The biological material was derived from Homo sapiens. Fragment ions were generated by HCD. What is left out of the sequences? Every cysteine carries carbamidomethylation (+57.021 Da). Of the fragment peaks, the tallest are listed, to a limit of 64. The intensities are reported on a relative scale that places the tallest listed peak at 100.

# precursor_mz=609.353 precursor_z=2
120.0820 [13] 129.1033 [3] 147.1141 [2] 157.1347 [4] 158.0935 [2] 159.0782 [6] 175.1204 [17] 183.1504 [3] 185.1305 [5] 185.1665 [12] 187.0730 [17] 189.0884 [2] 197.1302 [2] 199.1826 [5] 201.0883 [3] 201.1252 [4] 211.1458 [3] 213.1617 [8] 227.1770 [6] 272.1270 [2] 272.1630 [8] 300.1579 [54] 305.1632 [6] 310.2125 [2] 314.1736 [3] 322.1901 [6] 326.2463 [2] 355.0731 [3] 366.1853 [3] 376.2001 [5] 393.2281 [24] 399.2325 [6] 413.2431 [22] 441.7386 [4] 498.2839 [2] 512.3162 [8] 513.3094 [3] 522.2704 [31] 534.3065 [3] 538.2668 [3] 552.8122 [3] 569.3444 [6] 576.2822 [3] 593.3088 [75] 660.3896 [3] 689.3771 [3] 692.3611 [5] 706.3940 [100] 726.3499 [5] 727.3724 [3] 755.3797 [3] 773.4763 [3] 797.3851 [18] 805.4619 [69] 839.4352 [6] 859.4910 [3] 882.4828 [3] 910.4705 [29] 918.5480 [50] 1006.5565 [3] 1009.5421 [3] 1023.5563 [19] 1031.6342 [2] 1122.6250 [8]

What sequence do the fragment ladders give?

The precursor, m/z 609.353 with charge state 2+, has neutral mass 1216.691 Da.

y series, read from the C-terminus, starting from water plus a proton (19.018):
y1 175.1204: +156.1026 = R
y2 322.1901: +147.0697 = F
y3 393.2281: +71.0380 = A
y4 522.2704: +129.0423 = E
y5 593.3088: +71.0384 = A
y6 706.3940: +113.0852 = L/I
y7 805.4619: +99.0679 = V
y8 918.5480: +113.0861 = L/I
y9 1031.6342: +113.0862 = L/I
Remainder from the last y ion to MH+: 186.06 = a mass that would fit W, or A + D, or E + G

b series, N-terminal end first, starting from the mass of a proton (1.007):
b ion 187.0730: +186.0657 = a mass that would fit W, or A + D, or E + G
b ion 300.1579: +113.0849 = L/I
b ion 413.2431: +113.0852 = L/I
b ion 512.3162: +99.0731 = V

The steps fix [gap 186.0657]LLVLAEAFR, where a mass stands for residues that they leave open. Leu and Ile weigh the same, so both are written L.

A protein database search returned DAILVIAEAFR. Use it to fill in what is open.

The gap of 186.0657 is DA, calculated 186.064.
The peptide's calculated mass is 1216.682 Da.

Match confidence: confident
Assigned peaks: 175.12 = y1+, 322.19 = y2+, 393.23 = y3+, 522.27 = y4+, 593.31 = y5+, 706.39 = y6+, 805.46 = y7+, 918.55 = y8+, 1031.63 = y9+, 187.07 = b2+, 300.16 = b3+, 413.24 = b4+, 512.32 = b5+, 158.09 = y1-NH3+, 305.16 = y2-NH3+, 376.20 = y3-NH3+, 576.28 = y5-NH3+, 159.08 = a2+, 272.16 = a3+, 157.13 = int(AI-CO), 185.13 = int(AI), 185.17 = int(LV-CO), 199.18 = int(IL-CO), 201.09 = int(AE), 213.16 = int(LV), 227.18 = int(IL), 272.13 = int(AEA), 314.17 = int(IAE), 326.25 = int(ILV), 120.08 = imm(F)